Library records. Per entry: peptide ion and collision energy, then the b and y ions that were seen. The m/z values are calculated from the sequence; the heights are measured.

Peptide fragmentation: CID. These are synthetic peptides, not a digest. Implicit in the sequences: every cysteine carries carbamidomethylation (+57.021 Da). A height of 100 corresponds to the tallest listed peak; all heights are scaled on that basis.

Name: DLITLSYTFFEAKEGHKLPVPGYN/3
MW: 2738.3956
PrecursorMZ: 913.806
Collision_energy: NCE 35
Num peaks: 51
296.124 1 y2+
342.202 3 b3+
353.146 1 y3+
443.250 5 b4+
444.253 1 y8++
450.198 20 y4+
512.782 2 y9++
541.293 1 y10++
549.267 1 y5+
556.334 2 b5+
605.814 1 y11++
643.366 2 b6+
646.320 3 y6+
705.380 2 y13++
759.404 2 y7+
765.398 1 b13++
769.902 1 y14++
806.429 1 b7+
829.919 1 b14++
843.436 4 y15++
858.430 1 b15++
887.499 3 y8+
907.477 1 b8+
916.970 1 y16++
926.959 2 b16++
967.494 16 y17++
991.007 2 b17++
1024.557 1 y9+
1049.026 16 y18++
1054.546 1 b9+
1081.579 1 y10+
1092.542 100 y19++
1096.075 1 b19++
1149.084 49 y20++
1194.136 1 b21++
1210.621 1 y11+
1222.647 3 b22++
1256.150 29 y22++
1304.178 8 b23++
1312.692 1 y23++
1330.656 1 b11+
1338.716 1 y12+
1401.694 1 b12+
1409.754 1 y13+
1529.789 1 b13+
1538.796 1 y14+
1658.831 1 b14+
1685.865 1 y15+
1715.853 1 b15+
1832.933 1 y16+
1852.912 1 b16+

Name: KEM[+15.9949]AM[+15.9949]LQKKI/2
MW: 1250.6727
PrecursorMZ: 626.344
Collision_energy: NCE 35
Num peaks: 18
258.145 2 b2+
260.197 17 y2+
388.292 8 y3+
405.180 2 b3+
424.257 1 y7++
432.701 1 b7++
476.217 2 b4+
496.749 10 b8++
497.775 7 y8++
516.350 2 y4+
560.796 100 b9++
562.296 53 y9++
736.337 6 b6+
847.507 6 y7+
864.395 18 b7+
992.490 38 b8+
994.542 7 y8+
1123.585 4 y9+

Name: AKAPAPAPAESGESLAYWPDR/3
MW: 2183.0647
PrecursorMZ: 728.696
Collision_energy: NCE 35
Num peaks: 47
268.663 1 b6++
271.176 2 b3+
290.146 3 y2+
304.182 1 b7++
368.229 9 b4+
368.674 9 y5++
387.199 54 y3+
388.227 10 b9++
439.266 10 b5+
460.735 1 y7++
496.264 1 b11++
504.251 1 y8++
536.319 6 b6+
573.278 83 y4+
589.296 13 b13++
597.283 3 y10++
607.356 16 b7+
632.812 18 b14++
640.799 9 y11++
689.354 79 b15++
704.409 5 b8+
705.320 4 y12++
736.341 75 y5+
775.446 3 b9+
789.365 19 y14++
806.404 88 b17++
807.378 100 y6+
824.884 2 y15++
873.410 11 y16++
899.444 73 b18++
904.489 28 b10+
908.929 3 y17++
920.462 19 y7+
947.970 4 b19++
991.521 2 b11+
992.974 7 y19++
1005.484 7 b20++
1007.495 8 y8+
1048.542 1 b12+
1057.021 1 y20++
1136.537 3 y9+
1177.585 3 b13+
1193.559 2 y10+
1264.617 1 b14+
1280.591 2 y11+
1377.701 1 b15+
1611.801 1 b17+

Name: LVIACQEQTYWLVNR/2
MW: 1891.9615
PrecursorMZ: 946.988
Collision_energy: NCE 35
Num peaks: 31
289.162 16 y2+
326.244 5 b3+
388.230 28 y3+
397.281 4 b4+
476.256 1 y7++
501.314 64 y4+
540.285 2 y8++
557.312 7 b5+
604.807 2 y9++
685.370 10 b6+
687.394 100 y5+
748.851 14 y11++
784.370 17 y12++
814.413 19 b7+
840.912 44 y13++
850.457 42 y6+
890.446 20 y14++
942.471 1 b8+
951.505 6 y7+
1043.519 22 b9+
1079.563 35 y8+
1206.582 31 b10+
1208.606 34 y9+
1336.664 24 y10+
1392.662 65 b11+
1496.695 34 y11+
1505.746 31 b12+
1567.732 19 y12+
1604.814 44 b13+
1680.816 2 y13+
1718.857 9 b14+